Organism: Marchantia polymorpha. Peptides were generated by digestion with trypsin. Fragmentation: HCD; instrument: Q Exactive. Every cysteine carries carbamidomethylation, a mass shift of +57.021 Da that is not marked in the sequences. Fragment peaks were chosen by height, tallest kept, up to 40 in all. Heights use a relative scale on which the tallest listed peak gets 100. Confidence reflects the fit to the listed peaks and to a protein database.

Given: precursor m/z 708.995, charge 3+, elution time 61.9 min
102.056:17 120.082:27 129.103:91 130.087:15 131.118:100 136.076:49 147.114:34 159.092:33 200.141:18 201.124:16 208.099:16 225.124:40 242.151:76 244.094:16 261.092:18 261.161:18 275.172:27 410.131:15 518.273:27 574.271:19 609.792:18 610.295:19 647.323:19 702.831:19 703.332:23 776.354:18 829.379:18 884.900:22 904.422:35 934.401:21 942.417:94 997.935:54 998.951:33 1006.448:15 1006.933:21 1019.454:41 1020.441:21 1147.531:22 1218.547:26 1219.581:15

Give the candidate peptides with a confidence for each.
LQDNSYWAKDGAEEGWGAK
Estimated probability: 99%

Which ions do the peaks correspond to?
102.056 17 E immonium
120.082 27 ?
129.103 91 y1-H2O+
130.087 15 y1-NH3+
131.118 100 ?
136.076 49 Y immonium
147.114 34 y1+
159.092 33 W immonium
200.141 18 y2-H2O+
201.124 16 y2-NH3+
208.099 16 ?
225.124 40 b2-NH3+
242.151 76 b2+
244.094 16 internal QD
261.092 18 ?
261.161 18 ?
275.172 27 y3+
410.131 15 ?
518.273 27 y5+
574.271 19 y11++
609.792 18 y12++
610.295 19 y12++ isotope
647.323 19 y6+
702.831 19 y13++
703.332 23 y13++ isotope
776.354 18 y7+
829.379 18 y8-H2O+
884.900 22 y16++
904.422 35 y9+
934.401 21 ?
942.417 94 y17++
997.935 54 y18-NH3++
998.951 33 ?
1006.448 15 y18++
1006.933 21 ?
1019.454 41 y10+
1020.441 21 ?
1147.531 22 y11+
1218.547 26 ?
1219.581 15 ?

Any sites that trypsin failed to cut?
Yes; the enzyme missed 1, after K9.

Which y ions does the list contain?
y1, y3, y5, y6, y7, y9, y10, y11, y12, y13, y16, y17 and y18.

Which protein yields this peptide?
Srp40 C-terminal domain-containing protein (Mp_7g14560, A0AAF6BZL0), residues 726 to 744; the same sequence is also encoded elsewhere (other genes: 1).